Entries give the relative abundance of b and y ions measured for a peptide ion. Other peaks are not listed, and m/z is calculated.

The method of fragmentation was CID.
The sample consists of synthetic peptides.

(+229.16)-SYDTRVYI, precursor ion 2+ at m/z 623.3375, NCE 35
295.1652 2 y2
317.2022 2 b1
426.7243 9 b5^2
476.2585 3 b6^2
480.2656 2 b2
557.7902 5 b7^2
595.2925 100 b3
651.3824 93 y5
929.4727 1 y7

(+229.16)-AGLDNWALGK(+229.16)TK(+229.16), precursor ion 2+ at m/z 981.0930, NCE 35
301.2073 6 b1
358.2288 7 b2
376.2757 14 y1
471.3128 12 b3
477.3234 19 y2
538.3656 5 y6^2
586.3398 100 b4
631.4053 7 y7^2
688.4268 72 y8^2
700.3827 24 b5
742.9349 12 b10^2
745.9402 8 y9^2
793.4587 18 b11^2
802.4822 14 y10^2
830.9930 25 y11^2
834.5813 18 y3
886.4620 31 b6
891.6028 77 y4
957.4991 38 b7
1004.6868 33 y5
1070.5833 36 b8
1075.7240 45 y6
1127.6046 10 b9
1261.8032 19 y7
1375.8462 93 y8
1484.8625 12 b10
1490.8732 9 y9
1585.9103 7 b11
1603.9572 7 y10
1660.9786 10 y11

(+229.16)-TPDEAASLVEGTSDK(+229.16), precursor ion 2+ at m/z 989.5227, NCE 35
331.2179 37 b1
376.2757 98 y1
428.2707 2 b2
491.3027 9 y2
543.2976 100 b3
578.3347 12 y3
582.8191 2 y9^2
618.3376 2 y10^2
672.3402 41 b4
679.3824 8 y4
718.3775 6 y12^2
736.4039 90 y5
743.3773 27 b5
775.8910 3 y13^2
814.4144 39 b6
824.4174 15 y14^2
865.4465 71 y6
901.4465 31 b7
964.5148 65 y7
1014.5305 28 b8
1077.5989 25 y8
1113.5989 48 b9
1164.6310 50 y9
1235.6681 40 y10
1242.6415 57 b10
1299.6630 5 b11
1306.7052 39 y11
1400.7107 8 b12
1435.7478 90 y12
1487.7427 4 b13
1550.7747 3 y13
1602.7697 74 b14
1647.8275 68 y14

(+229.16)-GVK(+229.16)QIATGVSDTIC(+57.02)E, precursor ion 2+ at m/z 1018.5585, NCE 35
308.0911 3 y2
386.2601 2 b2
578.8763 8 b7^2
607.3871 19 b8^2
656.9213 26 b9^2
700.4373 13 b10^2
724.2818 2 y6
743.5180 6 b3
757.9507 100 b11^2
808.4746 45 b12^2
823.3502 2 y7
825.9321 2 y13^2
865.0167 42 b13^2
871.5765 15 b4
875.4664 1 y14^2
880.3717 9 y8
945.0320 36 b14^2
981.4194 6 y9
984.6606 20 b5
1052.4564 2 y10
1055.6978 17 b6
1156.7454 12 b7
1165.5405 1 y11
1213.7668 6 b8
1293.5991 1 y12
1312.8353 18 b9
1399.8673 3 b10
1514.8943 5 b11
1615.9419 4 b12
1650.8571 1 y13
1729.0260 5 b13

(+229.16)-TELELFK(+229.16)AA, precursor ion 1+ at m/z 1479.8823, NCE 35
460.2605 4 b2
518.3500 4 y3
573.3445 5 b3
665.4184 8 y4
702.3871 22 b4
778.5024 10 y5
815.4712 22 b5
907.5450 5 y6
962.5396 24 b6
1020.6291 9 y7
1149.6716 5 y8
1319.7975 100 b7
1390.8346 66 b8

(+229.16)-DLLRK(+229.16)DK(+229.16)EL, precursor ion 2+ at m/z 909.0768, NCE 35
345.1971 2 b1
458.2812 1 b2
571.3653 1 b3
600.3793 14 b6^2
618.4024 39 y3
623.8978 2 y6^2
680.4398 8 y7^2
727.4664 4 b4
733.4293 3 y4
736.9819 100 y8^2
779.0082 9 b7^2
843.5295 35 b8^2
1084.7242 1 b5
1090.6873 2 y5
1199.7512 36 b6
1472.9564 2 y8

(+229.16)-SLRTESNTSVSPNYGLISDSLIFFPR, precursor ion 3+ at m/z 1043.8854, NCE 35
408.7425 4 b5^2
419.2401 6 y3
430.2863 3 b2
497.7715 3 y8^2
509.2800 1 b7^2
559.8038 3 b8^2
566.3085 9 y4
586.3874 3 b3
597.8295 1 y10^2
603.3198 13 b9^2
652.8540 17 b10^2
654.3715 3 y11^2
679.3926 10 y5
682.8823 7 y12^2
687.4351 13 b4
696.3701 23 b11^2
744.8964 4 b12^2
764.4139 4 y13^2
792.4767 7 y6
801.9179 25 b13^2
816.4777 7 b5
821.4354 6 y14^2
869.9618 23 y15^2
879.5087 32 y7
883.4495 30 b14^2
903.5097 13 b6
911.9603 23 b15^2
913.4778 12 y16^2
963.0120 12 y17^2
968.5023 42 b16^2
994.5356 22 y8
1017.5526 26 b7
1025.0443 100 b17^2
1057.0519 3 y19^2
1068.5603 6 b18^2
1081.5676 43 y9
1114.0734 1 y20^2
1118.6003 9 b8
1126.0739 35 b19^2
1157.5894 4 y21^2
1169.5898 9 b20^2
1194.6517 28 y10
1205.6323 7 b9
1222.1106 7 y22^2
1226.1318 13 b21^2
1272.6345 4 y23^2
1282.6740 16 b22^2
1304.7008 20 b10
1307.7358 7 y11
1350.6851 6 y24^2
1356.2081 7 b23^2
1364.7573 32 y12
1391.7328 22 b11
1407.2271 4 y25^2
1429.7423 7 b24^2
1478.2687 9 b25^2
1488.7855 13 b12
1527.8206 9 y13
1602.8285 3 b13
1641.8635 3 y14
1738.9163 13 y15
1825.9484 7 y16

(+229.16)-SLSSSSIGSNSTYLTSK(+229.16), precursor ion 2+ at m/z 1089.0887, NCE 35
317.2022 20 b1
376.2757 67 y1
430.2863 100 b2
463.3078 33 y2
517.3184 20 b3
564.3555 20 y3
604.3503 13 b4
677.4395 27 y4
691.3824 20 b5
778.4144 27 b6
787.4172 20 y13^2
840.5028 20 y5
874.4492 20 y15^2
891.4985 27 b7
930.9912 33 y16^2
941.5505 20 y6
948.5200 20 b8
1028.5825 27 y7
1035.5520 47 b9
1142.6255 20 y8
1149.5948 27 b10
1229.6575 20 y9
1236.6270 13 b11
1286.6790 60 y10
1399.7631 13 y11
1486.7950 20 y12
1500.7379 13 b13
1573.8270 13 y13
1613.8220 13 b14
1660.8591 7 y14
1714.8696 7 b15
1747.8911 7 y15
1801.9017 27 b16

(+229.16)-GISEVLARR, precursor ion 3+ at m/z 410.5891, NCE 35
175.1190 17 y1
201.6322 2 y3^2
258.1743 8 y4^2
287.1917 2 b1
307.7085 100 y5^2
331.2201 2 y2
372.2298 3 y6^2
400.2757 8 b2
402.2572 11 y3
472.2878 2 y8^2
487.3078 8 b3
515.3412 11 y4
528.3242 27 b8^2
614.4097 1 y5
616.3503 60 b4
715.4188 16 b5
828.5028 2 b6
899.5400 2 b7

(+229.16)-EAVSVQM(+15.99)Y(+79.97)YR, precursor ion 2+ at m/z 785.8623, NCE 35
338.1823 4 y2
359.2128 55 b1
430.2499 59 b2
478.1908 1 y6^2
521.7068 1 y7^2
529.3184 100 b3
571.2410 3 y8^2
581.2119 15 y3
606.7596 2 y9^2
616.3503 34 b4
715.4188 54 b5
728.2473 64 y4
843.4774 46 b6
856.3059 2 y5
955.3743 21 y6
990.5128 10 b7
1042.4064 76 y7
1141.4747 22 y8
1212.5118 35 y9
1233.5424 7 b8
1396.6057 16 b9